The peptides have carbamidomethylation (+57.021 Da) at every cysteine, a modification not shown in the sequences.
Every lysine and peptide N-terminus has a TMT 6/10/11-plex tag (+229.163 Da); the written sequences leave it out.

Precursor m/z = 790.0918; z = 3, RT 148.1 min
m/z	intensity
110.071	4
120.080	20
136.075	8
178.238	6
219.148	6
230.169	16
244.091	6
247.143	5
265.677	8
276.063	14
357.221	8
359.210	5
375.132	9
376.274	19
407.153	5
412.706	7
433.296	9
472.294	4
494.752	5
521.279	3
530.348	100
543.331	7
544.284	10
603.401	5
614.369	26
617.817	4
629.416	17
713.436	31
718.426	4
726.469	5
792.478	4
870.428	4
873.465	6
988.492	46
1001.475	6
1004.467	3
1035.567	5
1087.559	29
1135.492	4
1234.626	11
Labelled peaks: imm F (120.080), imm Y (136.075), VF-CO internal (219.148), intact tag (230.169), EN internal (244.091), VF internal (247.143), y3++ (265.677), CD internal (276.063), b1+ (359.210), VCD internal (375.132), y1+ (376.274), ENY internal (407.153), y2+ (433.296), b2+ (472.294), y3+ (530.348), b3+ (543.331), b4+ (614.369), y4+ (629.416), b5+ (713.436), y5+ (792.478), b6+ (873.465), b7+ (988.492), y7+ (1035.567), b8+ (1087.559), b9+ (1234.626)
Proposed peptides:
1. ELAAVCDVFVENYVPGK, probability 99%
Theoretical neutral mass: 2367.2550 Da
Explained intensity: 84%
Bond coverage: 15 of 16
Protein: Succinyl-CoA:glutarate-CoA transferase (SUGCT, A0ABI7XEL0)
Position in protein: 121-137
Protein's organism: Felis catus
Order not fixed by the main ion series: E11-N12

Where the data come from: Species of origin: Felis catus. The sample: material: kidney cortex. Protein digestion was performed with trypsin. Instrument: Orbitrap Fusion Lumos.